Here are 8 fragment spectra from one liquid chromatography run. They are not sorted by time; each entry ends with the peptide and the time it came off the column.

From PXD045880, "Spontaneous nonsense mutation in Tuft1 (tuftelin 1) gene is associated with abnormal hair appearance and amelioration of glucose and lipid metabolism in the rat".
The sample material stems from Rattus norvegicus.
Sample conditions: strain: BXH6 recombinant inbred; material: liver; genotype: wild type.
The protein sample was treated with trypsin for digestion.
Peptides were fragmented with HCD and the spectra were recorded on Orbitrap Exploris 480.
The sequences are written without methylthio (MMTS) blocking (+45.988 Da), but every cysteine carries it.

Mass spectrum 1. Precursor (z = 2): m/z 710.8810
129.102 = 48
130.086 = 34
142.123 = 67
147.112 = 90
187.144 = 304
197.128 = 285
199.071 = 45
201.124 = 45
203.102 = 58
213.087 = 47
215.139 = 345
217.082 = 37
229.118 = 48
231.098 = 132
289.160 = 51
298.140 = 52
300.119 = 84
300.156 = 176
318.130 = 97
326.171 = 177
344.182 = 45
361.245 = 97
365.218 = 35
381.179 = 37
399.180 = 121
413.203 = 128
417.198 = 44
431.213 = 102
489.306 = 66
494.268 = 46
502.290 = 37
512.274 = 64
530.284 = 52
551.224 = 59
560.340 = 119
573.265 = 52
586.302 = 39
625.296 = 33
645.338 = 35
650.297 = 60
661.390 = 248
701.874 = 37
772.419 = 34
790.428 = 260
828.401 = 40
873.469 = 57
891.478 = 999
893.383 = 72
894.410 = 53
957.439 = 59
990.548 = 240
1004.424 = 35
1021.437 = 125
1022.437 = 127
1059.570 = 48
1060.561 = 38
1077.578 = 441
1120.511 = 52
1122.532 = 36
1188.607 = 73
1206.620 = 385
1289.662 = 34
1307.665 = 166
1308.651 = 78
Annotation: y1-18 at 129.10, y1-17 at 130.09, y1 at 147.11, a2 at 187.14, b2-18 at 197.13, int. ES-18 at 199.07, int. VT at 201.12, int. TE-28 at 203.10, int. TE-18 at 213.09, b2 at 215.14, int. ES at 217.08, int. TE at 231.10, int. TES-18 at 300.12, int. TES at 318.13, b3-18 at 326.17, b3 at 344.18, y3 at 361.25, b4-18 at 413.20, int. TESV at 417.20, b4 at 431.21, y4 at 489.31, a5 at 502.29, b5-18 at 512.27, b5 at 530.28, y5 at 560.34, y12-18^2+ at 645.34, y6 at 661.39, p-18^2+ at 701.87, y7-18 at 772.42, y7 at 790.43, y8-18 at 873.47, y8 at 891.48, y9 at 990.55, y10-18 at 1059.57, y10-17 at 1060.56, y10 at 1077.58, y11-18 at 1188.61, y11 at 1206.62, y12-18 at 1289.66, y12 at 1307.67
Possible sequences:
  ITESVTETAQTIK (99%)
Apparently also in the isolation window: ADIVENQVM[Oxidation]DNR/2 at m/z 710.33, with y2 at 289.16, b3 at 300.16, y4 at 551.22, y5 at 650.30, y8 at 1021.44, y9 at 1120.51
Eluted at 45.0 min

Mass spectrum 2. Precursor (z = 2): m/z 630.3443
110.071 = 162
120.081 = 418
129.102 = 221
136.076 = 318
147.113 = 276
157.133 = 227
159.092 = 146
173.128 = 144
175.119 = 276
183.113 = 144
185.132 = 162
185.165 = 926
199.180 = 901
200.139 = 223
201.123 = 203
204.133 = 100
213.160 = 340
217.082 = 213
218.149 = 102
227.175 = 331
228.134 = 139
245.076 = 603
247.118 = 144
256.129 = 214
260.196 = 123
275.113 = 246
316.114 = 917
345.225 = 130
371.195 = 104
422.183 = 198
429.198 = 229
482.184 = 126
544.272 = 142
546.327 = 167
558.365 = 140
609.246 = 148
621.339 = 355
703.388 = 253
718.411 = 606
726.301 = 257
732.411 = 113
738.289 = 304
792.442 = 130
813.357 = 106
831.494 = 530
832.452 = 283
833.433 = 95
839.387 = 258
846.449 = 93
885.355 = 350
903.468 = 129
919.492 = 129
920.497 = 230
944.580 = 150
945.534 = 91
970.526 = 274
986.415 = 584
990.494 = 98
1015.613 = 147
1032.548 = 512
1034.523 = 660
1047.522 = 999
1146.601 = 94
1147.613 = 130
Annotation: y1-18 at 129.10, y1 at 147.11, y2 at 204.13, a2 at 217.08, b2 at 245.08, b3 at 316.11, b4 at 429.20, p-18^2+ at 621.34, y7 at 718.41, y8 at 831.49, y9 at 944.58, y10 at 1015.61
Possible sequences:
  DEALISINSLGK (99%)
Eluted at 83.4 min

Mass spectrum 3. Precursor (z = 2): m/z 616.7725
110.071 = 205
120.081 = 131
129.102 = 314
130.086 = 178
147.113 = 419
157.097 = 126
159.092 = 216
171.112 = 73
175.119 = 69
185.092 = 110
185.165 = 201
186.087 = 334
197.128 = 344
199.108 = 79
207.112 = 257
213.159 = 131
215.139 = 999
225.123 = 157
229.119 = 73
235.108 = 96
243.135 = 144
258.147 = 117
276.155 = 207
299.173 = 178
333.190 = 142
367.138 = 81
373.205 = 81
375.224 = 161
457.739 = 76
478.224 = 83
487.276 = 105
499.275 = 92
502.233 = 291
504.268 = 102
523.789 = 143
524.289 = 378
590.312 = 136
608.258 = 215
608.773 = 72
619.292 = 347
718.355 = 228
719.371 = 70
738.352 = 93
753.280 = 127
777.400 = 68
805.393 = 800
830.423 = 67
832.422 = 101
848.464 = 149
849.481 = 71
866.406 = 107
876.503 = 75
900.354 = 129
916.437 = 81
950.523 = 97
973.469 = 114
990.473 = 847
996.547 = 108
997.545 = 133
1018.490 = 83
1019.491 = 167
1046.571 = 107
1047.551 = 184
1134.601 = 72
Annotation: Imm-H at 110.07, Imm-F at 120.08, y1-18 at 129.10, y1-17 at 130.09, y1 at 147.11, Imm-W at 159.09, y2 at 333.19, b3 at 367.14, y7^2+ at 502.23, p-17^2+ at 608.26, y5 at 738.35, b6 at 753.28, y6 at 866.41, b7 at 900.35
Possible sequences:
  NDHQEEFWK (99%)
Eluted at 36.5 min

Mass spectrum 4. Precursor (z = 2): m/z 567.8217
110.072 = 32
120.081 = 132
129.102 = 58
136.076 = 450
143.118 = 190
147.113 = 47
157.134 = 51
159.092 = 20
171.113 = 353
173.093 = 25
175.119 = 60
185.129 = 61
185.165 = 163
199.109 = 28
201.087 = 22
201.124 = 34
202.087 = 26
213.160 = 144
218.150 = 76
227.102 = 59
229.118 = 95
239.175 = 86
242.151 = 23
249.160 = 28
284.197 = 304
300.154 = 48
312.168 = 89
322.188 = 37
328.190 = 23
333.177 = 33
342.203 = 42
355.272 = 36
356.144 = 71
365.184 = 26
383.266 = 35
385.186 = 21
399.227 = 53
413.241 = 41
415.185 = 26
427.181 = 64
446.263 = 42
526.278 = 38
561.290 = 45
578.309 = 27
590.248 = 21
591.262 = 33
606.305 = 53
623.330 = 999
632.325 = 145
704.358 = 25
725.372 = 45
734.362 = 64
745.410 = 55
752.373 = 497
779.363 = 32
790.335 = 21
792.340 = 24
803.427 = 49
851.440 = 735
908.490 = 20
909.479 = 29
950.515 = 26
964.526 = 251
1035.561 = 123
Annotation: Imm-F at 120.08, a2 at 143.12, int. AI-28 at 157.13, b2 at 171.11, y1 at 175.12, int. AI at 185.13, int. IV-28 at 185.17, int. EP-28 at 199.11, int. VE-28 at 201.12, int. IV at 213.16, int. EP at 227.10, int. VE at 229.12, b3 at 284.20, y5^2+ at 312.17, y2 at 322.19, int. IVE at 342.20, a4 at 355.27, b4 at 383.27, int. AIVE at 413.24, y4 at 526.28, y5-17 at 606.31, y5 at 623.33, y6-18 at 734.36, y6 at 752.37, y7 at 851.44, y8 at 964.53, y9 at 1035.56
Possible sequences:
  VAIVEPGFFR (99%)
Eluted at 83.5 min

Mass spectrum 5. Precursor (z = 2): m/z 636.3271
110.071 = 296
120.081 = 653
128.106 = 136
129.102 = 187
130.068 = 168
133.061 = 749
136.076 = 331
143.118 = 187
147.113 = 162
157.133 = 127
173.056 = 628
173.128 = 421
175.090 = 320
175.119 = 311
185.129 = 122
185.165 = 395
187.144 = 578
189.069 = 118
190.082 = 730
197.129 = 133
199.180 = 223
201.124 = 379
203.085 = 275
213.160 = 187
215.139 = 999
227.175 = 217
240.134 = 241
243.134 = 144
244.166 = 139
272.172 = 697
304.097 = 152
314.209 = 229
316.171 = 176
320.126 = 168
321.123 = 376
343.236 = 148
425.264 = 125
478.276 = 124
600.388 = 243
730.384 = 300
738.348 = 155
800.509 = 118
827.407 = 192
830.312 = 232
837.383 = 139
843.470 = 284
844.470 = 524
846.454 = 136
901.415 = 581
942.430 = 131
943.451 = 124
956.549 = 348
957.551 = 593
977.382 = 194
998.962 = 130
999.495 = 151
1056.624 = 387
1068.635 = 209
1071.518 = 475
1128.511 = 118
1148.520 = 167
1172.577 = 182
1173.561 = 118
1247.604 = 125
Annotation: y1-18 at 129.10, Imm-Y at 136.08, y1 at 147.11, a2 at 173.13, b2 at 201.12, b3-18 at 240.13, y6 at 738.35, y7 at 901.42, y9 at 1071.52, y10 at 1172.58
Possible sequences:
  VTGIYELSLCK (99%)
Eluted at 93.2 min

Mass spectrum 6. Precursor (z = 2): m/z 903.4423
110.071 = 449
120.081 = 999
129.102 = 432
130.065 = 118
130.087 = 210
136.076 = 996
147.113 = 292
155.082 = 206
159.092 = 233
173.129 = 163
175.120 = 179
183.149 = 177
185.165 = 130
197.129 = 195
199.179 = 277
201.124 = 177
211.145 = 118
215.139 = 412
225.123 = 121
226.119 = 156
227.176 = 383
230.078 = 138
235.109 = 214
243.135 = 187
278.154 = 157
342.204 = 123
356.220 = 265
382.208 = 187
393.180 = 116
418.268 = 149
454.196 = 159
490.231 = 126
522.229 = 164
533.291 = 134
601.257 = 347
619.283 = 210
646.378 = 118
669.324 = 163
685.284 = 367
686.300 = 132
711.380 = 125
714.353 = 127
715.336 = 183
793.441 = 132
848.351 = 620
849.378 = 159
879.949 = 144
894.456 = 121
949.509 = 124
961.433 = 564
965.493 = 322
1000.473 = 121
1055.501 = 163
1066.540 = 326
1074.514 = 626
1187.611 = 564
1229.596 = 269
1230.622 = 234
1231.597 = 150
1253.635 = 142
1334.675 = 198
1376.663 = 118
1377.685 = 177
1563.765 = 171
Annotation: Imm-F at 120.08, y1-18 at 129.10, y1-17 at 130.09, Imm-Y at 136.08, y1 at 147.11, int. LL-28 at 199.18, a2 at 215.14, b2-18 at 225.12, int. LL at 227.18, int. DN at 230.08, b2 at 243.14, y2 at 278.15, y3 at 393.18, b4-18 at 454.20, int. LDNF at 490.23, y4 at 522.23, b5-18 at 601.26, b5 at 619.28, y5 at 685.28, b6-18 at 714.35, b6-17 at 715.34, y6 at 848.35, y7 at 961.43, y8 at 1074.51, y9 at 1187.61, y10 at 1334.68, y12 at 1563.77
Possible sequences:
  ELDNFLLLYYEDMK (99%)
Eluted at 127.2 min

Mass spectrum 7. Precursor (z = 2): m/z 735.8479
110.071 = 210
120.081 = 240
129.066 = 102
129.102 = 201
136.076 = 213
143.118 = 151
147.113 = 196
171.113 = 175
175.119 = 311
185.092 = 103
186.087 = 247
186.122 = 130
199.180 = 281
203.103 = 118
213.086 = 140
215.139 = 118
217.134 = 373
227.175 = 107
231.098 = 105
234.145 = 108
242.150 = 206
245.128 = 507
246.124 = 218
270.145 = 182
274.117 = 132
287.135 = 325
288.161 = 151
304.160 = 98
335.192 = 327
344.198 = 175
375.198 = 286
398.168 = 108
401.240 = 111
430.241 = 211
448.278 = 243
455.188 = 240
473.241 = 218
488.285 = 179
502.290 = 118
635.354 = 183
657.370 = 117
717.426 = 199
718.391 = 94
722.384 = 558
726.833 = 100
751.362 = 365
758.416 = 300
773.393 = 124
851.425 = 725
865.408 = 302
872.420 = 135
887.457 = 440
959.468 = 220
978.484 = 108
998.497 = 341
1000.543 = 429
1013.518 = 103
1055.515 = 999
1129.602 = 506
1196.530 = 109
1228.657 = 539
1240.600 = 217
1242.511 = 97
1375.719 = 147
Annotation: Imm-F at 120.08, y1 at 175.12, a2 at 203.10, b2-18 at 213.09, b2 at 231.10, y2-17 at 287.14, y2 at 304.16, y3 at 375.20, b4-18 at 398.17, b5-18 at 455.19, y4 at 488.29, y5 at 635.35, y6 at 722.38, p-18^2+ at 726.83, y7 at 851.43, y8 at 998.50, y9 at 1055.52, y11 at 1240.60
Possible sequences:
  ETGQGFESFLAER (99%)
Eluted at 80.0 min

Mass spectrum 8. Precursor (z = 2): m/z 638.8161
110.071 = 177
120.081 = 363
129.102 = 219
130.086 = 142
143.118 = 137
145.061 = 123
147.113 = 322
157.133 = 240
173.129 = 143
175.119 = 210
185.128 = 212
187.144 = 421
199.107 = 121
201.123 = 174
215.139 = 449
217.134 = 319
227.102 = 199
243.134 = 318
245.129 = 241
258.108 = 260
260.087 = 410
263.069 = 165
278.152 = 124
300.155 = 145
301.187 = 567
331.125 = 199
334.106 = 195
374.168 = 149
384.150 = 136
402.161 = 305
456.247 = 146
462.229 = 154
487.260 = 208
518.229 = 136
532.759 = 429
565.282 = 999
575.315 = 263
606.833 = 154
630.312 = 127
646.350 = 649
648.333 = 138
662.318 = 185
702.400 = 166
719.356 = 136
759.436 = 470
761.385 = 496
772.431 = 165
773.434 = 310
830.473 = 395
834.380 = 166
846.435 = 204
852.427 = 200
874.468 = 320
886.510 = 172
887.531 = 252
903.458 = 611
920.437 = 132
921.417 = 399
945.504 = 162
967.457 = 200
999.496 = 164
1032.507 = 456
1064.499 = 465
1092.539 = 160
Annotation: Imm-F at 120.08, y1-18 at 129.10, y1-17 at 130.09, y1 at 147.11, a2 at 217.13, b2 at 245.13, y2 at 278.15, b3 at 374.17, y10^2+ at 565.28, p-17^2+ at 630.31, y5 at 648.33, y7 at 846.44, y8 at 903.46, b9 at 999.50, y9 at 1032.51
Possible sequences:
  FPEGPTEQLMK (99%)
Apparently also in the isolation window: LADM[Oxidation]ALALESAR/2 at m/z 638.84, with y1 at 175.12, b2 at 185.13, b3 at 300.16, y4 at 462.23, b5 at 518.23, y5 at 575.32, y6 at 646.35, y7 at 759.44, y8 at 830.47, y10 at 1092.54
Eluted at 62.4 min